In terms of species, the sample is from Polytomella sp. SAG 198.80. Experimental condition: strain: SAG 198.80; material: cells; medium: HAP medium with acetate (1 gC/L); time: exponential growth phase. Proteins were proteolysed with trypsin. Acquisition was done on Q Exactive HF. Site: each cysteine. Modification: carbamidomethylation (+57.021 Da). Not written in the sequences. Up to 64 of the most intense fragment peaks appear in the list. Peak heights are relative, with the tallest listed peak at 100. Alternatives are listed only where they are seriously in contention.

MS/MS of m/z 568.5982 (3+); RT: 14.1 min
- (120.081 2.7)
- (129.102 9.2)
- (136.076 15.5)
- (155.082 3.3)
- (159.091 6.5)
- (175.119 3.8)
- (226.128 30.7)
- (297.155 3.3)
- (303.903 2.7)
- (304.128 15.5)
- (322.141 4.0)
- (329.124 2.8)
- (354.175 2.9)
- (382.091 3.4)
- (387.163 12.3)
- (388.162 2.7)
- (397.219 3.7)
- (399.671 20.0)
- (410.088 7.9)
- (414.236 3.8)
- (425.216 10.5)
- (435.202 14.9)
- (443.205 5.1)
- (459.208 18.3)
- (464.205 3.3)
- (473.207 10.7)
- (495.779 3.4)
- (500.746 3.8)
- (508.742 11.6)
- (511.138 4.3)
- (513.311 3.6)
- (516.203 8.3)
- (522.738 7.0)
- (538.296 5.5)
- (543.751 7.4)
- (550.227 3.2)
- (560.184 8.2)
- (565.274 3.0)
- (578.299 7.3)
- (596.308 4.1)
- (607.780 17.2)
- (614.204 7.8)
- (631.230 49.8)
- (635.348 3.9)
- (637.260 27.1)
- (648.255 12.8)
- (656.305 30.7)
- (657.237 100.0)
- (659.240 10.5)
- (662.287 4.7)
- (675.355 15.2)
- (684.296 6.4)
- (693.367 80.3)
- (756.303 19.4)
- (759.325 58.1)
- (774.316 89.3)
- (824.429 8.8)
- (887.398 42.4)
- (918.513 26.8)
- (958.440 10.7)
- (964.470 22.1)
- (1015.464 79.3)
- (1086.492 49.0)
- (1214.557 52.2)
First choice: GTYAPGAAGAIHSDMER
Chance of being right: 99%
Not ruled out: none
Modifications: none; Elemental formula: C71H110N22O25S; Calculated monoisotopic mass: 1702.7733 Da; Bonds covered: 12 of 16; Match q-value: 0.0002; From protein: Obg-like ATPase homolog (PPAR00522_LOCUS8936, A0A7S0UYI7); Neutral mass: 1702.773 Da; Residues whose order the peaks leave open: G1-Y3, G6-A7, M15-E16
Explained peaks: {"imm. Y": 136.08, "PG internal": 155.08, "y1": 175.12, "APGA internal": 297.16, "b3-H2O": 304.13, "b3": 322.14, "PGAAG internal": 354.18, "PGAAGA internal": 425.22, "y3": 435.20, "y10++": 543.75, "y4": 550.23, "y12++": 607.78, "y5": 637.26, "y13++": 656.31, "y6-H2O": 756.30, "y6": 774.32, "y7": 887.40, "y8": 958.44, "y9": 1015.46, "y10": 1086.49, "y12": 1214.56}